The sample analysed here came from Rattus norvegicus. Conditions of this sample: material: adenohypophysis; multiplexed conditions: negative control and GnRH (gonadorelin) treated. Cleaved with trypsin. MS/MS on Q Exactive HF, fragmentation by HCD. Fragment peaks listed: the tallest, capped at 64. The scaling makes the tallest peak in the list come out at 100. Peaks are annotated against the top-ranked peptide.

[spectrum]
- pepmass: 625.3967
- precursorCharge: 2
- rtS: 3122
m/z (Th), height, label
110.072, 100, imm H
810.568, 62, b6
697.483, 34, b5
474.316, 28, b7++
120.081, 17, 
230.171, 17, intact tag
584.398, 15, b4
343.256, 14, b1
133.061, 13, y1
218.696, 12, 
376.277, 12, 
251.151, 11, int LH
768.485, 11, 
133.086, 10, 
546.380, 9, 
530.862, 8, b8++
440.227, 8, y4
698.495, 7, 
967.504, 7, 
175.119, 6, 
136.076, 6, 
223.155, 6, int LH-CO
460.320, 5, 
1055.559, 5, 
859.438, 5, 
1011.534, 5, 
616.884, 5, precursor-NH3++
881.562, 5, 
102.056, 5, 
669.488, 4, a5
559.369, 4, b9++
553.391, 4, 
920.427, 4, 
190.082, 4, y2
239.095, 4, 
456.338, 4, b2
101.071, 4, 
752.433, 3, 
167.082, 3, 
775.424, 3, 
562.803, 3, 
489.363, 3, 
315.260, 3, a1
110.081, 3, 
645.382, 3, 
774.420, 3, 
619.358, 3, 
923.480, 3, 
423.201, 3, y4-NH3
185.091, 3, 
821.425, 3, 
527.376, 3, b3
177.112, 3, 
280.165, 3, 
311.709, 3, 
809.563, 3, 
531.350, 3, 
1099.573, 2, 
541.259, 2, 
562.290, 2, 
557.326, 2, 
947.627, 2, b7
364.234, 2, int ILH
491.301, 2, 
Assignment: [TMT6plex]-ILAGILHLGN 85%; [TMT6plex]-LLAGILHLGN 10%
The I/L forms fit the peaks equally well.
Formula: C55[13C]4H101N14[15N]O14 | Mass error: +2.5 ppm | Bonds covered: 9 of 9 | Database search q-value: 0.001 | Precursor neutral mass: 1248.779 Da | Specificity: one end was not made by the enzyme